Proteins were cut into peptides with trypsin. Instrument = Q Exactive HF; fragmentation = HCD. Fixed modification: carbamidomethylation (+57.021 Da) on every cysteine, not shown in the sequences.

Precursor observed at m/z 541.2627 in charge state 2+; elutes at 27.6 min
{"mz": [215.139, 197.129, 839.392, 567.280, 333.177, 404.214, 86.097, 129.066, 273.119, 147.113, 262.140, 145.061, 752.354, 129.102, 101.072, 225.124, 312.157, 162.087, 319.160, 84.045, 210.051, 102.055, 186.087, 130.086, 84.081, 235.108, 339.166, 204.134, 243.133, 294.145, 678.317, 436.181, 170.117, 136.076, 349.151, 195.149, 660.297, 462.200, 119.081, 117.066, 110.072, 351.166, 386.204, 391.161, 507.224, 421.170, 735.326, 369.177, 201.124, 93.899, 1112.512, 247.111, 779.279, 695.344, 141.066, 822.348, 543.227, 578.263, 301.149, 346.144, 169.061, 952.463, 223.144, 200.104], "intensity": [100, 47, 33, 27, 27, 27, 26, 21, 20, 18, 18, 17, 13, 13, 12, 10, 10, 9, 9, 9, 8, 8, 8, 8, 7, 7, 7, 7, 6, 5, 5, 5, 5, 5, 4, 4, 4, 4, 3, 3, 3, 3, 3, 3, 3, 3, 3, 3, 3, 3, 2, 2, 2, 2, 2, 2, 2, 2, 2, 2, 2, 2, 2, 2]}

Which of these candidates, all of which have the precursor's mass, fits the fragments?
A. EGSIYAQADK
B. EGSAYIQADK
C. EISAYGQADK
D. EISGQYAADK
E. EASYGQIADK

Chosen: D (EISGQYAADK).

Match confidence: confident, 99%
Marked peaks:
84.05: imm. E-H2O
84.08: imm. K-NH3
86.10: imm. L/I
101.07: imm. Q
102.06: a1
117.07: internal SG-CO
129.10: y1-H2O
130.09: y1-NH3
136.08: imm. Y
145.06: internal SG
147.11: y1
186.09: internal GQ
201.12: internal IS
215.14: a2
225.12: b2-H2O
235.11: internal YA
243.13: b2
262.14: y2
273.12: internal SGQ
312.16: b3-H2O
333.18: y3
339.17: y6-H2O²⁺
349.15: internal GQY
369.18: b4-H2O
386.20: y4-H2O
404.21: y4
421.17: internal YAAD
436.18: internal SGQY
567.28: y5
660.30: b6-H2O
678.32: b6
695.34: y6
735.33: y7-NH3
752.35: y7
822.35: y8-NH3
839.39: y8
952.46: y9